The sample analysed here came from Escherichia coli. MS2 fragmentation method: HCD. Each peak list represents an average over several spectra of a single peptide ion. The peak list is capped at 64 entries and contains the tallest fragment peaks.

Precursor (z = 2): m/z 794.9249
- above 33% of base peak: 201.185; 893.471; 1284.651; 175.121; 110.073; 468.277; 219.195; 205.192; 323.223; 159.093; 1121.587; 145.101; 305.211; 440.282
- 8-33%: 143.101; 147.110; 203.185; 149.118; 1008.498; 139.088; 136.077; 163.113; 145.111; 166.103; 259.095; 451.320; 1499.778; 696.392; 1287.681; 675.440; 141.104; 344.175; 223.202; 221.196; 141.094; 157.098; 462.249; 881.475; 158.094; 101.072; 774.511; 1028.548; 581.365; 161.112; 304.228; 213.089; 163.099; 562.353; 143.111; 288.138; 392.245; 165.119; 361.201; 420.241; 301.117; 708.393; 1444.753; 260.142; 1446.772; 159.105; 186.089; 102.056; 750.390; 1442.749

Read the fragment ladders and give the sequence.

In neutral form, the 2+ precursor at m/z 794.9249 has a mass of 1587.835 Da.

Reading from the C-terminal end, the y series starts at water plus a proton (19.018):
y1 175.121: +156.103 = R
y2 361.201: +186.080 = W
y3 462.249: +101.048 = T
y5 708.393: +246.144 = a gap consistent with F + V
y7 893.471: +185.078 = a gap consistent with A + N, or G + Q
y8 1008.498: +115.027 = D
y9 1121.587: +113.089 = L/I
From the last y ion to the intact peptide (MH+): 467.26 = Y with the terminal +304.21

Series: b; read from: N-terminus; start: a proton (1.007):
b1 468.277: +467.270 = Y with the terminal +304.21
b2 581.365: +113.088 = L/I
b3 696.392: +115.027 = D
b5 881.475: +185.083 = a gap consistent with A + N, or G + Q
b6 1028.548: +147.073 = F

b 1028.548 plus y 462.249 differs from the neutral mass plus two protons by 99.05 = V

Combined: [+304.2054]-YLD[gap 185.083]FVTWR. These steps give only the mass of each gap. L is written for L/I.

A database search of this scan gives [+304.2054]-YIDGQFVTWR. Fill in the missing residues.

Gap 185.083 -> GQ (185.080)
Calculated mass 1587.835 Da; observed 1587.835 Da.

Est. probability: 99%
Peak labels: y1 175.121, y2 361.201, y3 462.249, y5 708.393, y7 893.471, y8 1008.498, y9 1121.587, b1 468.277, b2 581.365, b3 696.392, b5 881.475, b6 1028.548, y1-NH3 158.094, y2-NH3 344.175, a1 440.282, int DGQ 301.117, immonium Q 101.072, immonium Y 136.077, immonium W 159.093, intact tag 305.211